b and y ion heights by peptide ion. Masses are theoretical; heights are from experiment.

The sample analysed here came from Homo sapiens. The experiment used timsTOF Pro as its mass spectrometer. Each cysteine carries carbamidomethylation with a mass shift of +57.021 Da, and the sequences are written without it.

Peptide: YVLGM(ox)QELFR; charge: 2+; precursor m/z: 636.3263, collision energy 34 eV
263.139 = 47.3 "b2"
322.187 = 53.9 "y2"
376.223 = 47.9 "b3"
433.245 = 37.7 "b4"
435.271 = 34.7 "y3"
564.314 = 33.5 "y4"
580.280 = 55.7 "b5"
692.373 = 39.5 "y5"
708.339 = 12.0 "b6"
839.408 = 35.3 "y6"
896.429 = 100.0 "y7"
1009.514 = 79.1 "y8"
1108.582 = 14.4 "y9"

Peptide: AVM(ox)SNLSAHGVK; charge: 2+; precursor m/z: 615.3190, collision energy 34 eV
246.181 = 41.5 "y2"
303.203 = 12.2 "y3"
318.148 = 83.7 "b3"
440.262 = 30.1 "y4"
511.299 = 65.0 "y5"
598.331 = 45.5 "y6"
632.307 = 52.8 "b6"
711.415 = 88.6 "y7"
790.376 = 35.8 "b8"
825.458 = 21.1 "y8"
912.490 = 100.0 "y9"
927.435 = 37.4 "b9"
984.457 = 39.0 "b10"
1059.525 = 28.5 "y10"

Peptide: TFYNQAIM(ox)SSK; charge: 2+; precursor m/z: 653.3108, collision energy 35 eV
234.145 = 55.1 "y2"
321.177 = 64.3 "y3"
412.187 = 49.0 "b3"
468.212 = 80.6 "y4"
526.230 = 43.9 "b4"
581.296 = 44.9 "y5"
652.333 = 50.0 "y6"
725.325 = 45.9 "b6"
780.392 = 26.5 "y7"
894.435 = 100.0 "y8"
1057.498 = 46.9 "y9"

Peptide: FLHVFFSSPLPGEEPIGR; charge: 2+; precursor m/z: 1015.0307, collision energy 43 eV
232.140 = 32.7 "y2"
345.224 = 36.7 "y3"
398.219 = 95.3 "b3"
442.277 = 40.7 "y4"
497.287 = 100.0 "b4"
571.320 = 46.0 "y5"
644.355 = 45.3 "b5"
700.362 = 34.7 "y6"
757.384 = 36.7 "y7"
791.424 = 50.7 "b6"
854.437 = 38.7 "y8"
878.456 = 21.3 "b7"
965.488 = 46.0 "b8"
967.521 = 35.3 "y9"
1064.573 = 36.0 "y10"
1151.605 = 14.0 "y11"
1175.625 = 6.7 "b10"
1238.638 = 6.7 "y12"
1385.706 = 17.3 "y13"
1532.774 = 18.0 "y14"
1587.784 = 6.7 "b14"
1631.843 = 8.7 "y15"

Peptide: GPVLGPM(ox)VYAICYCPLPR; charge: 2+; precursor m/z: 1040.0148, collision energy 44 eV
254.150 = 43.8 "b3"
272.172 = 35.8 "y2"
367.234 = 38.7 "b4"
424.255 = 59.9 "b5"
482.309 = 38.7 "y4"
521.308 = 19.7 "b6"
642.339 = 37.2 "y5"
767.412 = 32.1 "b8"
805.403 = 41.6 "y6"
930.475 = 40.9 "b9"
965.433 = 100.0 "y7"
1078.517 = 51.8 "y8"
1114.597 = 34.3 "b11"
1149.554 = 29.2 "y9"
1274.627 = 43.1 "b12"
1312.618 = 28.5 "y10"
1411.686 = 8.0 "y11"
1437.691 = 56.9 "b13"
1655.774 = 16.8 "y13"

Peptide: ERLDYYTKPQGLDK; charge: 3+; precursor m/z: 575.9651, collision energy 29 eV
286.151 = 21.8 "b2"
329.182 = 54.2 "y6 2+"
375.224 = 31.8 "y3"
432.245 = 35.2 "y4"
443.753 = 29.6 "y8 2+"
471.222 = 26.2 "b7 2+"
514.262 = 74.3 "b4"
525.285 = 30.7 "y9 2+"
535.269 = 18.4 "b8 2+"
560.304 = 38.5 "y5"
606.817 = 49.7 "y10 2+"
657.357 = 100.0 "y6"
676.336 = 18.4 "b11 2+"
677.325 = 58.6 "b5"
785.452 = 30.7 "y7"
790.391 = 48.6 "b13 2+"
840.389 = 42.5 "b6"
886.499 = 26.2 "y8"
941.436 = 25.1 "b7"
1069.531 = 41.9 "b8"

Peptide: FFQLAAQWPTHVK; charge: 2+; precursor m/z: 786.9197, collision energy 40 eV
246.181 = 13.6 "y2"
295.144 = 26.5 "b2"
383.240 = 19.5 "y3"
423.203 = 100.0 "b3"
484.288 = 14.4 "y4"
536.287 = 25.2 "b4"
581.341 = 77.1 "y5"
607.324 = 13.6 "b5"
678.361 = 18.5 "b6"
767.420 = 20.6 "y6"
806.420 = 15.9 "b7"
895.478 = 12.1 "y7"
966.516 = 21.6 "y8"
992.499 = 5.9 "b8"
1037.553 = 12.9 "y9"
1150.637 = 19.5 "y10"
1278.695 = 7.2 "y11"

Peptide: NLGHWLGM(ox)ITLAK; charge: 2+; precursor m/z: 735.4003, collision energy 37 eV
331.234 = 62.0 "y3"
422.215 = 51.0 "b4"
432.282 = 64.0 "y4"
608.294 = 35.0 "b5"
692.401 = 47.0 "y6"
721.378 = 42.0 "b6"
749.423 = 66.0 "y7"
778.399 = 52.0 "b7"
862.507 = 48.0 "y8"
925.435 = 14.0 "b8"
1038.519 = 27.0 "b9"
1048.586 = 100.0 "y9"
1185.645 = 38.0 "y10"

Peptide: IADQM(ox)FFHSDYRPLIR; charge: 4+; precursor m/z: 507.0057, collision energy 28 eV
327.724 = 45.6 "y5 2+"
409.256 = 100.0 "y6 2+"
498.340 = 72.8 "y4"
510.285 = 19.8 "y8 2+"
578.815 = 55.1 "y9 2+"
652.349 = 47.1 "y10 2+"
725.883 = 66.9 "y11 2+"
799.401 = 35.3 "y12 2+"
817.504 = 33.1 "y6"

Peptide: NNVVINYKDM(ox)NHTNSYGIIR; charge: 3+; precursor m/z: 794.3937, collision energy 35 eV
229.093 = 62.2 "b2"
288.203 = 59.9 "y2"
328.162 = 34.6 "b3"
427.230 = 91.4 "b4"
458.309 = 16.5 "y4"
540.314 = 41.7 "b5"
587.802 = 36.2 "y10 2+"
621.372 = 7.9 "y5"
661.320 = 39.4 "y11 2+"
780.367 = 66.9 "b13 2+"
782.880 = 25.2 "y13 2+"
822.447 = 21.3 "y7"
921.434 = 55.9 "y15 2+"
923.495 = 28.3 "y8"
962.436 = 8.7 "b16 2+"
977.976 = 100.0 "y16 2+"
1027.510 = 56.7 "y17 2+"
1060.553 = 27.6 "y9"
1077.044 = 35.4 "y18 2+"
1321.620 = 30.7 "b11"